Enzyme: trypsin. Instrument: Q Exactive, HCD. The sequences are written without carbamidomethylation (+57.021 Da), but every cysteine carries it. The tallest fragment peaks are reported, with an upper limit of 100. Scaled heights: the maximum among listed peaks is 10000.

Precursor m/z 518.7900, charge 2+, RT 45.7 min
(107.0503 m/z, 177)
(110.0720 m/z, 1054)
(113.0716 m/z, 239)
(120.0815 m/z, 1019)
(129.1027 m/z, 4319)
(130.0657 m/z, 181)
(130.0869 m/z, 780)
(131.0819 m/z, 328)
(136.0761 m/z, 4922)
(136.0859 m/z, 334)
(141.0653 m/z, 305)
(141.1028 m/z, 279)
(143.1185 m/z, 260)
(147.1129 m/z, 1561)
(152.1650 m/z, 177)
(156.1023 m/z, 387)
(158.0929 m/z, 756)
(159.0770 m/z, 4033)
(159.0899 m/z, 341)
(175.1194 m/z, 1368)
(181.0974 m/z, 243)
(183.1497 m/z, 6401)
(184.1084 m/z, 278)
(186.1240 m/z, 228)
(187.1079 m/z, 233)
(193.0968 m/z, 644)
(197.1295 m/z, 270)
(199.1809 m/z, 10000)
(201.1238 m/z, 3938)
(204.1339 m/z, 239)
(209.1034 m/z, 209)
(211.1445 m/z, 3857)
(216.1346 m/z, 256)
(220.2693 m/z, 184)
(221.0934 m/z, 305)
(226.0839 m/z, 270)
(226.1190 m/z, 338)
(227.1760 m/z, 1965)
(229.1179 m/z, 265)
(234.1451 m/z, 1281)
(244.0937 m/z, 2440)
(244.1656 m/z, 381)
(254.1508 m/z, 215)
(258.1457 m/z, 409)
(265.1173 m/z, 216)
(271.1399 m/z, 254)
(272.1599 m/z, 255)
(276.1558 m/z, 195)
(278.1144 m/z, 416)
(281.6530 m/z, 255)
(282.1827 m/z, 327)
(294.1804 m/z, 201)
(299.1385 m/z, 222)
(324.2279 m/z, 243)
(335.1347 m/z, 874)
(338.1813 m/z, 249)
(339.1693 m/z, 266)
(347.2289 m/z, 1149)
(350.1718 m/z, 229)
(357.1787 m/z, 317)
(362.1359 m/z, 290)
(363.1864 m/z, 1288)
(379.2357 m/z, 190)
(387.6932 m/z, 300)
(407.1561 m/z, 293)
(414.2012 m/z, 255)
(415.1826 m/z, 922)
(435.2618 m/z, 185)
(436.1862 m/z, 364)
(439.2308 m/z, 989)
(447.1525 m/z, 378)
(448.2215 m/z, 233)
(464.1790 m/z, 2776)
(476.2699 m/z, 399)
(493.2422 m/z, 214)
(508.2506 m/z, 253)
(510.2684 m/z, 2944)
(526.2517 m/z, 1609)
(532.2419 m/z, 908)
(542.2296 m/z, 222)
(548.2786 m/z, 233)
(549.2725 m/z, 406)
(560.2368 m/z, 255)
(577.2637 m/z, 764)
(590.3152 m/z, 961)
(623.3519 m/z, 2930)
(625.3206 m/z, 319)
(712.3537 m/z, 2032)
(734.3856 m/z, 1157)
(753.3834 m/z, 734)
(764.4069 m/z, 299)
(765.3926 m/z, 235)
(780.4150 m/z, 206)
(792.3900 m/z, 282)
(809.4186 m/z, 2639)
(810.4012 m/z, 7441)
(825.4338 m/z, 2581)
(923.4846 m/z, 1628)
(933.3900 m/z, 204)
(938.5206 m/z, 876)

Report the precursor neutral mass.
1035.565 Da [(m/z − 1.00728) × 2].

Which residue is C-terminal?
K, that is, lysine.

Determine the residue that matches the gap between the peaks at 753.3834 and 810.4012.
A residue mass of 57.0215, that of glycine (G), matches the observed gap of 57.0178.

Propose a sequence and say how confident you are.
{"LLGYNEISK": "99%"}

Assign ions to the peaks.
y1-H2O (129.1027), y1-NH3 (130.0869), imm Y (136.0761), y1 (147.1129), a2 (199.1809), y2-H2O (216.1346), b2 (227.1760), y2 (234.1451), int GYN (335.1347), int NEI-H2O (339.1693), y3 (347.2289), int NEI (357.1787), int YNE (407.1561), int LGYN (448.2215), int GYNE (464.1790), y4 (476.2699), y5 (590.3152), y6 (753.3834), y7-H2O (792.3900), y7 (810.4012), y8 (923.4846)

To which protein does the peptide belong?
Osteomodulin (OMD, Q99983), residues 168 to 176.